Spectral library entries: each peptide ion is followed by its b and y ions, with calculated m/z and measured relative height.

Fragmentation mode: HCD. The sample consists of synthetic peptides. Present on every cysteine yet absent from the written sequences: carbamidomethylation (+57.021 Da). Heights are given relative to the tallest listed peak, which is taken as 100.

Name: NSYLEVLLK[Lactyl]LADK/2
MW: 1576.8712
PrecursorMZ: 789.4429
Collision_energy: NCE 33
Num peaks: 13
147.113 100 y1
202.082 26 b2
262.140 10 y2
333.177 16 y3
365.146 73 b3
446.261 24 y4
646.377 40 y5
759.461 86 y6
872.545 52 y7
971.614 43 y8
1100.656 59 y9
1213.740 31 y10
1431.773 71 b12

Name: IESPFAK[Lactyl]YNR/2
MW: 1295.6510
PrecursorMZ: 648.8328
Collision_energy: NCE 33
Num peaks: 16
175.119 20 y1
243.134 61 b2
289.162 8 y2
330.166 11 b3
362.193 1 y5++
435.727 6 y6++
452.225 28 y3
484.253 53 y7++
527.769 8 y8++
574.287 1 b5
652.341 34 y4
723.378 75 y5
870.447 53 y6
967.500 86 y7
1054.532 100 y8
1183.574 23 y9

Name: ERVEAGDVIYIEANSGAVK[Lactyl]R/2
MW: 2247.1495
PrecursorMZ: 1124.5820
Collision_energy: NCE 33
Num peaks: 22
175.119 58 y1
286.151 12 b2
375.235 7 y2
514.262 20 b4
602.362 9 y5
757.348 100 b7
803.437 11 y7
856.416 13 b8
874.474 39 y8
969.500 28 b9
1003.517 21 y9
1060.061 20 y19++
1116.601 50 y10
1132.563 23 b10
1245.647 16 b11
1279.664 39 y11
1374.690 15 b12
1392.748 22 y12
1491.817 63 y13
1663.865 12 y15
1734.902 18 y16
1963.013 12 y18

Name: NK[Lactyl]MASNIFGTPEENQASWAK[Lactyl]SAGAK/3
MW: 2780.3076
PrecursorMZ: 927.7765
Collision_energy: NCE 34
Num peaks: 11
147.113 100 y1
218.150 19 y2
275.171 23 y3
315.166 100 b2
346.208 32 y4
433.241 51 y5
517.244 32 b4
704.394 44 y7
890.473 36 y8
977.505 43 y9
1048.542 48 y10